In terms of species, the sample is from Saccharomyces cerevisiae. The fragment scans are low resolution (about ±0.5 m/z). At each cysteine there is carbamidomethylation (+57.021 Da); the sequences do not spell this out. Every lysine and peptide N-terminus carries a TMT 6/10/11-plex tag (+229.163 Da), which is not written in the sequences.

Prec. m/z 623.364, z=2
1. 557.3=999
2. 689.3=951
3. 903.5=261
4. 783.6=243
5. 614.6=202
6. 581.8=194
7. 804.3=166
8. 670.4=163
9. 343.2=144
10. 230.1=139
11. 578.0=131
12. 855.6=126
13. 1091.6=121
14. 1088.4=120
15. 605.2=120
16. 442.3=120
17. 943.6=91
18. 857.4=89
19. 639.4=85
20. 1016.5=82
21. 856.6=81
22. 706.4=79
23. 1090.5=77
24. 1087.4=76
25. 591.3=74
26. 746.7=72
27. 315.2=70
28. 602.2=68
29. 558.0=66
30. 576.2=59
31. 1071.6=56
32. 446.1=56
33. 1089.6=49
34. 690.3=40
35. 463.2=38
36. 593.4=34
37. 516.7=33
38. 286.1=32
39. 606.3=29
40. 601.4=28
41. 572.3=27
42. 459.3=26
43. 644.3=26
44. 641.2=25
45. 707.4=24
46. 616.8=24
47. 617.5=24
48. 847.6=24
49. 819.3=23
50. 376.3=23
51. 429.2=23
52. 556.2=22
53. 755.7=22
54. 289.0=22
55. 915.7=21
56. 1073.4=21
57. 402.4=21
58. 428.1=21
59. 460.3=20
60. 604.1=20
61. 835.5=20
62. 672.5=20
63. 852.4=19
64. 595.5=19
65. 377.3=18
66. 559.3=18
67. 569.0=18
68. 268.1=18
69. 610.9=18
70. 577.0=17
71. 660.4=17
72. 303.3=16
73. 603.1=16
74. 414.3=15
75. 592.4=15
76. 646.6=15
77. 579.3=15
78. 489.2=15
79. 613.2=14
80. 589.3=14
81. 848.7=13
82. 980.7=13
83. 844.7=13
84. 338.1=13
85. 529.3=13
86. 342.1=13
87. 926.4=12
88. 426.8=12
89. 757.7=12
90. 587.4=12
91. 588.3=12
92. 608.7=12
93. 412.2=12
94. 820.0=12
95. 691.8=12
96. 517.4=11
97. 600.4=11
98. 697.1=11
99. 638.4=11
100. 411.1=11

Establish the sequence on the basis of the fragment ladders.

Charge 2+ and m/z 623.364 put the neutral mass of the precursor at 1244.713 Da.

y series read C-terminus first; origin at water plus a proton (19.018):
y 463.2: +444.2 = possibly K(+229.16) + S (order not shown)
y 576.2: +113.0 = L/I
y 689.3: +113.1 = L/I
y 804.3: +115.0 = D
y 903.5: +99.2 = V
Whole peptide (MH+) minus the last y ion: 342.2 = L/I with the terminal +229.16

b ladder, read from the N-terminal end, beginning with a proton (1.007):
b1 343.2: +342.2 = L/I with the terminal +229.16
b2 442.3: +99.1 = V
b3 557.3: +115.0 = D
b4 670.4: +113.1 = L/I
b5 783.6: +113.2 = L/I
b7 1071.6: +288.0 = possibly C(+57.02) + Q (order not shown)
Beyond the last b ion, up to the whole peptide (MH+, less water): 156.1 = R

These steps get as far as LVDLL[288.0 Da]R, leaving the gaps open. Read L as L or I.

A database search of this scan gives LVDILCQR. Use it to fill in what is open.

C[Carbamidomethyl]Q weighs 288.089, for the gap of 288.0.
Whole peptide: calculated 1244.711 Da, measured 1244.713.

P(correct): 0.99
Annotation:
y(2)-NH3 286.1
a(1) 315.2
b(1) 343.2
b(2) 442.3
y(3)-NH3 446.1
y(3) 463.2
b(3) 557.3
y(4) 576.2
precursor-H2O^2+ 614.6
b(4) 670.4
y(5) 689.3
y(5) isotope 690.3
b(5) 783.6
y(6) 804.3
y(7) 903.5
b(7) 1071.6